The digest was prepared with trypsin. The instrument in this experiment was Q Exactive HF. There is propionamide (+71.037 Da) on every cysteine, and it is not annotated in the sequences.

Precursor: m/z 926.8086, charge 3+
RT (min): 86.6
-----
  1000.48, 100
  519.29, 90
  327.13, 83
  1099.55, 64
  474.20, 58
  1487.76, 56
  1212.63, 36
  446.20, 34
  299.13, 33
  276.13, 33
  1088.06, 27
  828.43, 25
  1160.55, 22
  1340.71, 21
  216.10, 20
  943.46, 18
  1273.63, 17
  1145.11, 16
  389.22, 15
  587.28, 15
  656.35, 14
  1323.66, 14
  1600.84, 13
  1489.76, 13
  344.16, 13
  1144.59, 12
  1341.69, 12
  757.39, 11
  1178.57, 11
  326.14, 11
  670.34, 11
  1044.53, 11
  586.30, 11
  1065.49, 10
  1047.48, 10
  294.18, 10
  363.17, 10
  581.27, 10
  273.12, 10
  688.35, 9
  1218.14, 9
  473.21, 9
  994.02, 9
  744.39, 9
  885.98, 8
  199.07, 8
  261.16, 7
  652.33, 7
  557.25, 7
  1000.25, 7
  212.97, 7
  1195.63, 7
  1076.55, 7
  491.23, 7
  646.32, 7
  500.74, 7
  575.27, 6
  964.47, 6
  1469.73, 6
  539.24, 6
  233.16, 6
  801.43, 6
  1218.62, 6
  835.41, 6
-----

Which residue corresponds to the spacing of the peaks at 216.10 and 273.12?
Difference 57.02, in line with glycine (G) (residue mass 57.02).

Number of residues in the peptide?
Its length is 26 residues.

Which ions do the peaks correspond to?
y2 +FK 294.18 | y4 +PQ 519.29 | y5 +H 656.35 | y7 +AT 828.43 | y8 +D 943.46 | y9 +G 1000.48 | y9(2+) 500.74 | y10 +V 1099.55 | y11 +L 1212.63 | y13 +FQ 1487.76 | y13(2+) 744.39 | y14 +I 1600.84 | y16(2+) +GL 885.98 | y18(2+) +SE 994.02 | y19(2+) +T 1044.53 | y20(2+) +S 1088.06 | y21(2+) +L 1144.59 | y22(2+) +F 1218.14 | b2 +QS 216.10 | b3 +G 273.12 | b4 +A 344.16 | b5 +F 491.23 | b11 1065.49 | b12 +L 1178.57 | y12-NH3 1323.66 | b2-NH3 199.07 | b4-H2O 326.14 | b4-NH3 327.13 | b5-H2O 473.21 | b5-NH3 474.20 | b6-H2O 586.30 | b6-NH3 587.28 | b11-H2O 1047.48 | b12-H2O 1160.55 | b13-H2O 1273.63 | FL-CO internal 233.16 | FL internal 261.16 | FQ internal 276.13 | SGAF internal 363.17 | IFQ internal 389.22

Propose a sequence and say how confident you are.
QSGAFLSTSEGLIFQLVGDATHPQFK (0.99)

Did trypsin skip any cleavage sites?
The peptide contains none.

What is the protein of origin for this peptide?
Isochorismatase domain-containing protein 2 (ISOC2, Q32KX0), residues 152 to 177.

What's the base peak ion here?
m/z 1000.48, ion y9, the last 9 residues (GDATHPQFK), charge 1+.

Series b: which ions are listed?
b2, b3, b4, b5, b11 and b12.